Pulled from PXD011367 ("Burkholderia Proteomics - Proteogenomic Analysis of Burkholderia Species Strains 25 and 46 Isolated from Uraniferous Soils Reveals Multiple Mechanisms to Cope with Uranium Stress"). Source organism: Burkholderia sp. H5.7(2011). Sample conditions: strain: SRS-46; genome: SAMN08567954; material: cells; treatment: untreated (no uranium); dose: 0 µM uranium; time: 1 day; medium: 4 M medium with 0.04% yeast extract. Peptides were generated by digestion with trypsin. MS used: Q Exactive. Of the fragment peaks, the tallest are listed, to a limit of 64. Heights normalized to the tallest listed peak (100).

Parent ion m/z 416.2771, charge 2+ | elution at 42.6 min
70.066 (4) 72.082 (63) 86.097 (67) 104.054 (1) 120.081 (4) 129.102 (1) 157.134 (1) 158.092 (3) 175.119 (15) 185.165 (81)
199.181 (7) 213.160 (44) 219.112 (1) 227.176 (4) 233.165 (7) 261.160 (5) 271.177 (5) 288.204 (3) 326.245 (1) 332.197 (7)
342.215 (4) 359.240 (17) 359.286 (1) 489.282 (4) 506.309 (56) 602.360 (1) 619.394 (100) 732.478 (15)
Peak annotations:
ion	m/z
y1+	175.119
y2+	288.204
y3+	359.240
y4+	506.309
y5+	619.394
y6+	732.478
b2+	213.160
b3+	326.245
y1-NH3+	158.092
y2-NH3+	271.177
y3-NH3+	342.215
y4-NH3+	489.282
a2+	185.165
int(LL-CO)	199.181
int(FA)	219.112
int(LL)	227.176
int(LF-CO)	233.165
int(LF)	261.160
int(LFA)	332.197
imm(V)	72.082
imm(L/I)	86.097
imm(F)	120.081
Plausible peptides: {"VLLFAIR": "99%"}
Modifications: none | Chemical formula: C41H70N10O8 | Calculated mass: 830.5378 Da | Precursor mass error: +2.2 ppm | Bond coverage: 6 of 6 | Order taken from the database: none